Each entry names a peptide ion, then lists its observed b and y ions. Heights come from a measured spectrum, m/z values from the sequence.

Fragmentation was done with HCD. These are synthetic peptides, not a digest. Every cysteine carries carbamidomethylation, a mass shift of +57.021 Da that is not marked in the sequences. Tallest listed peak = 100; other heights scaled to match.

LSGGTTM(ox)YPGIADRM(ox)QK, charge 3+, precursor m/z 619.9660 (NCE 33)
138.09	2	y2++
147.11	9	y1
201.12	53	b2
258.14	5	b3
275.17	3	y2
289.66	9	y4++
315.17	4	b4
382.69	4	y6++
422.21	4	y3
439.23	2	y7++
467.74	5	y8++
516.27	79	y9++
517.26	6	b6
578.31	22	y4
597.80	45	y10++
664.30	2	b7
671.32	28	y11++
693.33	11	y5
721.84	31	y12++
764.37	29	y6
772.37	10	y13++
792.36	3	b15++
800.88	11	y14++
827.36	2	b8
829.39	42	y15++
872.90	47	y16++
877.46	5	y7
934.48	15	y8
981.43	2	b10
1031.53	100	y9
1194.59	20	y10
1341.63	3	y11

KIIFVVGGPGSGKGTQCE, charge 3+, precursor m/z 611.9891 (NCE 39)
148.06	88	y1
242.19	12	b2
308.09	95	y2
350.74	5	b6++
355.27	26	b3
379.25	3	b7++
436.15	5	y3
502.34	31	b4
510.72	12	y10++
601.41	100	b5
700.48	10	b6
722.31	10	y6
757.50	3	b7
779.34	21	y7
814.52	21	b8
866.37	16	y8
923.39	22	y9
1020.44	7	y10
1134.48	5	y12

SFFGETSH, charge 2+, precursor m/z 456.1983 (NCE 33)
156.08	65	y1
235.11	39	b2
243.11	43	y2
339.15	5	y6++
344.16	23	y3
382.18	2	b3
473.20	10	y4
530.22	81	y5
677.29	100	y6